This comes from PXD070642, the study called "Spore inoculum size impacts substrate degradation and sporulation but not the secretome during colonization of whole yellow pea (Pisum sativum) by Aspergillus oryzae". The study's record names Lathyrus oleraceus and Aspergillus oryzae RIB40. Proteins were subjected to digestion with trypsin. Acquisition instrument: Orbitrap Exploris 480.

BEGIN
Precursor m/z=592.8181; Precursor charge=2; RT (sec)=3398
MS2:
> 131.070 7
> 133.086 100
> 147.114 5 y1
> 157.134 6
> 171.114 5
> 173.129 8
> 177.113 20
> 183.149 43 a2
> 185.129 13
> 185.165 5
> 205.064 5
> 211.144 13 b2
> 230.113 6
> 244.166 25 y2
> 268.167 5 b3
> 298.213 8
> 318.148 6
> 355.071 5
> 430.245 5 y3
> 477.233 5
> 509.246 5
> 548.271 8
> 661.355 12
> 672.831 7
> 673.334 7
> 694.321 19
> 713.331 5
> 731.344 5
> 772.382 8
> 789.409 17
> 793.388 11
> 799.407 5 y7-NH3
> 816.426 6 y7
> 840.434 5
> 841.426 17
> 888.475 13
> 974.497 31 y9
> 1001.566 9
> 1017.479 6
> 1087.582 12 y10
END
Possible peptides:
1. PLGTGTDLWPK	99%
Modifications: none
Monoisotopic mass: 1183.6237 Da
Intensity explained: 30%
Bond coverage: 7 of 10
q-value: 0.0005
Protein's organism: Aspergillus oryzae
Precursor neutral mass: 1183.622 Da
Residues the ladder does not order: G5-L8